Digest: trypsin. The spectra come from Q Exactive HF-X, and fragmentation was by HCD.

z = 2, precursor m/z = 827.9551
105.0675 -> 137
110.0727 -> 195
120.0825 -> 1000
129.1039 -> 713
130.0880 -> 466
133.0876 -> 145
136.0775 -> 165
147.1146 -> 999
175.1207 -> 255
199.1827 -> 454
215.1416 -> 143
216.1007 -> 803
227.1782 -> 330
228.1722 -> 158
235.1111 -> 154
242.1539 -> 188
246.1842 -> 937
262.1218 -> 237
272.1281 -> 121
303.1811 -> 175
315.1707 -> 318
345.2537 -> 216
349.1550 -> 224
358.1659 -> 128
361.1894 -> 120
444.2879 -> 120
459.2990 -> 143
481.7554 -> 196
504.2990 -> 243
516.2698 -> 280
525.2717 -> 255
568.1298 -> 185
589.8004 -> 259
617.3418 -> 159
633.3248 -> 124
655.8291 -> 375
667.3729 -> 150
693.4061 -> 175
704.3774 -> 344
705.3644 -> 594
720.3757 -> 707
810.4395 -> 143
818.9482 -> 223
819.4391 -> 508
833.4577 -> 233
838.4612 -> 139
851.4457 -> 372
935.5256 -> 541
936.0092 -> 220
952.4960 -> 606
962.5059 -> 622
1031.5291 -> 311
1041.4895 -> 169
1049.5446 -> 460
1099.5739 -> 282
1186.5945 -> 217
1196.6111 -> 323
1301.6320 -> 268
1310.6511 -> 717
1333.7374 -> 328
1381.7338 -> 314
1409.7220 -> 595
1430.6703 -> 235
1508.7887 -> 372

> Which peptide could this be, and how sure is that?
RYAITDLESFNVVK (99%)

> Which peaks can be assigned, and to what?
* 120.0825 = imm. F
* 147.1146 = y1
* 246.1842 = y2
* 1310.6511 = b11
* 129.1039 = y1-H2O
* 720.3757 = b6
* 962.5059 = b8
* 1409.7220 = b12
* 705.3644 = b12++
* 935.5256 = y8
* 819.4391 = parent-NH3++
* 130.0880 = y1-NH3
* 1049.5446 = b9
* 655.8291 = b11++
* 1508.7887 = b13
* 1196.6111 = b10
* 1381.7338 = a12
* 1031.5291 = b9-H2O
* 516.2698 = b9-H2O++
* 589.8004 = b10-H2O++
* 525.2717 = b9++
* 504.2990 = b4
* 262.1218 = int FN
* 833.4577 = b7
* 349.1550 = int SFN
* 818.9482 = parent-H2O++
* 345.2537 = y3
* 481.7554 = b8++
* 693.4061 = y6
* 136.0775 = imm. Y
* 228.1722 = y2-H2O
* 235.1111 = int YA
* 215.1416 = int IT
* 459.2990 = y4
* 358.1659 = int DLE
* 361.1894 = int FNV

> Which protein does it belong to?
Malonyl CoA-acyl carrier protein transacylase (KII88_02125, A0AB35FY53, Leuconostoc gelidum), residues 291 to 304.

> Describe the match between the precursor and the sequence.
Expected m/z 827.9436; deviation +13.9 ppm.

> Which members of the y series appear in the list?
y1, y2, y3, y4, y6 and y8.